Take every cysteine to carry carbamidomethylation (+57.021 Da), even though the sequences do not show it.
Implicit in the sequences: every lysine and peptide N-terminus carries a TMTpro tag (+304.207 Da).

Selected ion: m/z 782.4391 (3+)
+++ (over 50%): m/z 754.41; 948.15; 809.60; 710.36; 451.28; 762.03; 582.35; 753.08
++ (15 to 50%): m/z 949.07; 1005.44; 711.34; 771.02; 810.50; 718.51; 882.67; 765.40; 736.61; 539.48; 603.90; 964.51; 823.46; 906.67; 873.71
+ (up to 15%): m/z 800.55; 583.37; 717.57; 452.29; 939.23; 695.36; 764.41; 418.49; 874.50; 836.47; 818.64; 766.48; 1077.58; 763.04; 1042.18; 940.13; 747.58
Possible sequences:
#1 IFTVAQLEDNSIQMK (confident)
PTMs: only the fixed ones
Molecular formula: C92[13C]14H175N21[15N]4O31S
Theoretical neutral mass: 2344.2958 Da
Intensity explained: 66%
Cleavages seen: 9 of 14
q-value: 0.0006
Protein: Solute carrier family 12 member 6 (SLC12A6, Q9UHW9)
Residues: 943-957
Observed mass: 2344.295 Da
Stretches of unproven order: I1-V4, Q6-L7, D9-N10
Marked peaks:
451.28  y1
452.29  y1 M+1
539.48  b7 2+
582.35  y2
583.37  y2 M+1
603.90  b8 2+
710.36  y3
711.34  y3 M+1
718.51  b10 2+
753.08  b11-H2O 2+
762.03  b11 2+
765.40  b4
766.48  b4 M+1
809.60  b12-H2O 2+
818.64  b12 2+
823.46  y4
836.47  b5
882.67  b13 2+
948.15  b14 2+
964.51  b6 or y14 2+
1077.58  b7

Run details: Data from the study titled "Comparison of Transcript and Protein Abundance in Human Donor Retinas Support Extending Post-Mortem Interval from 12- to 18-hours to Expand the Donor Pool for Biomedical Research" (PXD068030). Sample: Homo sapiens. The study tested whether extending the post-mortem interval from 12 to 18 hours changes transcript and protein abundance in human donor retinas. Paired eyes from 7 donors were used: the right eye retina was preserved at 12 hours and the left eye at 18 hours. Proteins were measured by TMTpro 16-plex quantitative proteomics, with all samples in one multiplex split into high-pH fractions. The sample: material: retina (macular punch inferior to fovea); mixed in multiplex: post-mortem interval 12 h and 18 h, 7 donors; fraction: high pH fraction 31% acetonitrile. The peptides come from proteins digested with trypsin. The peptide ions were fragmented by CID; the mass spectrometer was Orbitrap Eclipse. Fragments were measured at unit resolution, so match them within 0.5 m/z.